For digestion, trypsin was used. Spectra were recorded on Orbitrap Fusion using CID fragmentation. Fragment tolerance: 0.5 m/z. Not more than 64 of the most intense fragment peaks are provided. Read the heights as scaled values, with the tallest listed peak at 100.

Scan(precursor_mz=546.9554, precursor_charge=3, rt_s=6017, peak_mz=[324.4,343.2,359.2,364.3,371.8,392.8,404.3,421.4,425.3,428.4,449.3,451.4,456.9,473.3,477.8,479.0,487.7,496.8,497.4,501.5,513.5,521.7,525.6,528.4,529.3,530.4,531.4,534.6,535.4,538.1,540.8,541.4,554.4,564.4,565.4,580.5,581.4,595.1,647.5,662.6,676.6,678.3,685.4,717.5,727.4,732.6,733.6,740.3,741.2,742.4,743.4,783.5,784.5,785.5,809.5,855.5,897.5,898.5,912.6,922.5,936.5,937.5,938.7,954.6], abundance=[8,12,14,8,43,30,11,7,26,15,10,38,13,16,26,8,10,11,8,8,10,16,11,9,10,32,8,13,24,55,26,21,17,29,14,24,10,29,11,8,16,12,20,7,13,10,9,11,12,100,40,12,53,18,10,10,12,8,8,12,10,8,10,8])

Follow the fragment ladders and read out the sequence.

The precursor appears at m/z 546.9554 with charge 3+; its neutral mass is 1637.844 Da.

y series from the C-terminal end, starting value H2O + H+ (19.018):
y 425.3: +406.3 = residues not identified by this step
y 554.4: +129.1 = E
y 685.4: +131.0 = M
y 742.4: +57.0 = G
y 855.5: +113.1 = L/I
y 912.6: +57.1 = G
Delta mass, final y ion to intact peptide (MH+): 726.3 = residues not identified by this step

Take a proton (1.007) as the start and read the b series from the N-terminus:
b1 404.3: +403.3 = V with the terminal +304.21
b2 564.4: +160.1 = C(+57.02)
b3 727.4: +163.0 = Y
b4 784.5: +57.1 = G
b5 897.5: +113.0 = L/I
b6 954.6: +57.1 = G

These steps get as far as [+304.2071]-VC[+57.0215]YGLGME<gap 406.3>, leaving the gaps open. Mass does not tell L from I, so L stands for either.

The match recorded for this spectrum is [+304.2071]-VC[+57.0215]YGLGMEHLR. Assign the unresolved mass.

Gap 406.3 -> HLR (406.244)
The whole peptide comes to 1637.834 Da, against 1637.844 measured.

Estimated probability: 99%
Annotation:
343.2: y5 2+
371.8: y6 2+
392.8: b4 2+
404.3: b1
425.3: y3
428.4: y7 2+
449.3: b5 2+
456.9: y8 2+
477.8: b6 2+
538.1: y9 2+
554.4: y4
564.4: b2
565.4: b2 M+1
676.6: b9 2+
685.4: y5
727.4: b3
742.4: y6
743.4: y6 M+1
784.5: b4
785.5: b4 M+1
855.5: y7
897.5: b5
898.5: b5 M+1
912.6: y8
936.5: b6-H2O
954.6: b6